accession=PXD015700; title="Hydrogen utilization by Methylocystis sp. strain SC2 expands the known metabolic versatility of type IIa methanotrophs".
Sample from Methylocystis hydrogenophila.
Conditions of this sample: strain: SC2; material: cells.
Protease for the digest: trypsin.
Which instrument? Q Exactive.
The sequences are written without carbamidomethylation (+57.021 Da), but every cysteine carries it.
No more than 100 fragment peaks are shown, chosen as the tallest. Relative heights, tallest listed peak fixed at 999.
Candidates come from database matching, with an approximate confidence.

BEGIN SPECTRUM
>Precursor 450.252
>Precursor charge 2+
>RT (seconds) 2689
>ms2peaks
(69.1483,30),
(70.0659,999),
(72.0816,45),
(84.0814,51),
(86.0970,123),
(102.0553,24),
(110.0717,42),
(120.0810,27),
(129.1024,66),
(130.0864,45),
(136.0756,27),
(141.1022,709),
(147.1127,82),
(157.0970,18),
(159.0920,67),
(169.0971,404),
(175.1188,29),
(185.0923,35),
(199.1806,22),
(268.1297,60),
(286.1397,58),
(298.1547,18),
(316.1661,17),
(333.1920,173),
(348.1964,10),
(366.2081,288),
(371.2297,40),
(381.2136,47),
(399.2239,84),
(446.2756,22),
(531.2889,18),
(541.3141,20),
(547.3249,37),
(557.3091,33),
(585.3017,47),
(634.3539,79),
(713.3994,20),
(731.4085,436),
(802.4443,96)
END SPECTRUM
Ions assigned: imm. P at 70.0659, imm. K-NH3 at 84.0814, imm. L/I at 86.0970, y1-H2O at 129.1024, y1-NH3 at 130.0864, a2 at 141.1022, y1 at 147.1127, internal PS-CO at 157.0970, imm. W at 159.0920, b2 at 169.0971, internal PS at 185.0923, internal PST-H2O at 268.1297, internal PST at 286.1397, y2-NH3 at 316.1661, y2 at 333.1920, y6²⁺ at 366.2081, internal PSTI at 399.2239, y3 at 446.2756, y4 at 547.3249, internal PSTIW at 585.3017, y5 at 634.3539, y6-H2O at 713.3994, y6 at 731.4085, y7 at 802.4443
Top hit: PAPSTIWK [almost certain, 99%]
Mods: none
Molecular formula: C43H66N10O11
Calculated mass: 898.4913 Da
Bond coverage: 7 of 7
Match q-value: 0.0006